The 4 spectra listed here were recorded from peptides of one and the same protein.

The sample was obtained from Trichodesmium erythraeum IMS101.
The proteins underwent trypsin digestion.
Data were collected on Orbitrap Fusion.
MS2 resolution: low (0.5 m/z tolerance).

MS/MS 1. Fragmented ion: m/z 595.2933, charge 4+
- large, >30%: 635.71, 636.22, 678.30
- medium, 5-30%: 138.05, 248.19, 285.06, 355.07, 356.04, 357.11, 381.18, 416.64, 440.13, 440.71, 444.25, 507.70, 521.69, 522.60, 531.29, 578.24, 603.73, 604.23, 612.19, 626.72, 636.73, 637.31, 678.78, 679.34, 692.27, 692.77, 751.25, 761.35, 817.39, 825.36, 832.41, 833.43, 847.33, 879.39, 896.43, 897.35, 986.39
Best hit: M[+15.9949]HIESHQYLDLVAM[+15.9949]FSPVTK, firm, 99%
Annotation:
- 248.19: y2
- 285.06: b2
- 440.13: b7^2+
- 444.25: y4
- 521.69: b8^2+
- 531.29: y5
- 578.24: b9^2+
- 626.72: b10-18^2+
- 635.71: b10^2+
- 678.30: y6
- 692.27: b11^2+
- 751.25: b6
- 825.36: y7
- 879.39: b7
- 896.43: y8

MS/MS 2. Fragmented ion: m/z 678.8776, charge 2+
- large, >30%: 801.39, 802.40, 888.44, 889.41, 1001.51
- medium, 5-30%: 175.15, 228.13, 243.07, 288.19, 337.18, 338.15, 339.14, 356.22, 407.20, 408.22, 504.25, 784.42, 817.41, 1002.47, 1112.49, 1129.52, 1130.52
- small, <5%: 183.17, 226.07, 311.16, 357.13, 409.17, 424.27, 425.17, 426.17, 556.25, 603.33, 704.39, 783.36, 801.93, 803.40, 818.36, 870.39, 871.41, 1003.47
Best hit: INQLSPTVSEIR, firm, 99%
Annotation:
- 175.15: y1
- 228.13: b2
- 288.19: y2
- 339.14: b3-17
- 356.22: b3
- 357.13: b3 isotope
- 504.25: y4
- 556.25: b5
- 603.33: y5
- 704.39: y6
- 783.36: y7-18
- 784.42: y7-17
- 801.39: y7
- 870.39: y8-18
- 888.44: y8
- 889.41: y8 isotope
- 1001.51: y9
- 1002.47: y9 isotope
- 1112.49: y10-17
- 1129.52: y10
- 1130.52: y10 isotope

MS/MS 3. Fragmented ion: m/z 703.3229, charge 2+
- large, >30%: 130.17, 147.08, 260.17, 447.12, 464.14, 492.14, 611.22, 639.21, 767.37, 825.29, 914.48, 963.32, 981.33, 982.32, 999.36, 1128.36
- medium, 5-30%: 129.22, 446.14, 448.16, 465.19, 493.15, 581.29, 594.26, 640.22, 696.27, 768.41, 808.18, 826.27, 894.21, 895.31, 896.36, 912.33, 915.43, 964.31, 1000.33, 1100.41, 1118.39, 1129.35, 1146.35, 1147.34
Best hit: [-17.0265]-QENHFGESSFIK, firm, 99%
Annotation:
- 147.08: y1
- 260.17: y2
- 464.14: a4
- 492.14: b4
- 493.15: b4 isotope
- 581.29: y5
- 611.22: a5
- 639.21: b5
- 640.22: b5 isotope
- 696.27: b6
- 767.37: y7
- 768.41: y7 isotope
- 808.18: b7-17
- 825.29: b7
- 826.27: b7 isotope
- 912.33: b8
- 914.48: y8
- 915.43: y8 isotope
- 981.33: b9-18
- 982.32: b9-18 isotope
- 999.36: b9
- 1000.33: b9 isotope
- 1118.39: a10
- 1128.36: b10-18
- 1146.35: b10
- 1147.34: b10 isotope

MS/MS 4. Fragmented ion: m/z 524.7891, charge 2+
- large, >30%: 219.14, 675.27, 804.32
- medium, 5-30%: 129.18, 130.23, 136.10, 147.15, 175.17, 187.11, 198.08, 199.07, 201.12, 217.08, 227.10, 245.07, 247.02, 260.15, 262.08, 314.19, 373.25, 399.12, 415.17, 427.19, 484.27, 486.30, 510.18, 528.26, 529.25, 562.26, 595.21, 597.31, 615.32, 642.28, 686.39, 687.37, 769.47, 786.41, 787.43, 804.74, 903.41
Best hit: M[+15.9949]NTAELLIK, firm, 99%
Annotation:
- 147.15: y1
- 245.07: b2-17
- 260.15: y2
- 262.08: b2
- 373.25: y3
- 486.30: y4
- 597.31: y5-18
- 615.32: y5
- 686.39: y6
- 687.37: y6 isotope
- 769.47: y7-18
- 787.43: y7

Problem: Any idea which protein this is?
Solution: Acetolactate synthase, large subunit (Tery_1928, Q113Z1).

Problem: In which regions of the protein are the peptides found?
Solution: MNTAELLIK (1-9), MHIESHQYLDLVAMFSPVTK (104-123), INQLSPTVSEIR (327-338), QENHFGESSFIK (469-480).

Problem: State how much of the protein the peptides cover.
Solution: 53 out of 545 residues (10%).